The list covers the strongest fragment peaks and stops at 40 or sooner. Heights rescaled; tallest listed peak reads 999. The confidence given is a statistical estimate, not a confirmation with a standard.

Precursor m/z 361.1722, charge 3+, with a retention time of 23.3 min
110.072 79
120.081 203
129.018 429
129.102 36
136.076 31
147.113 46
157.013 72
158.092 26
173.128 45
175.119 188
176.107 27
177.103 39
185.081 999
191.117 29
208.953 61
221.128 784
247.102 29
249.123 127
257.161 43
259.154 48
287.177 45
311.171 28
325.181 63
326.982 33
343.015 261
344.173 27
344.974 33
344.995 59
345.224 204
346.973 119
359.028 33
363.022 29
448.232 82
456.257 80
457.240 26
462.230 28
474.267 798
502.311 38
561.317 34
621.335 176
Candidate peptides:
1. HDMHLIC[Carbamidomethyl]R | 90%
Mods: carbamidomethylation on C7
Elemental formula: C44H72N16O12S2
Error: -0.9 ppm
Bond coverage: 3 of 7
Protein's organism: Phaffia rhodozyma
Measured neutral mass: 1080.495 Da
Stretches of unproven order: H1-H4, I6-C7
Fragment annotation: 110.072 [H immonium] | 158.092 [y1-NH3] | 175.119 [y1] | 448.232 [y3] | 561.317 [y4]

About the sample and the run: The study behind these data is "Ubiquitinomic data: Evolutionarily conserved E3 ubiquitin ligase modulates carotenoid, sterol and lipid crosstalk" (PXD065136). The specimen is from Phaffia rhodozyma. Recorded for this sample: strain: CBS 6938; genotype: wild type; material: cells; time: 12 h culture; extract: K-ε-GG ubiquitin remnant peptide enrichment. The sample was digested using trypsin. MS2 spectra: HCD, acquired on Q Exactive HF-X.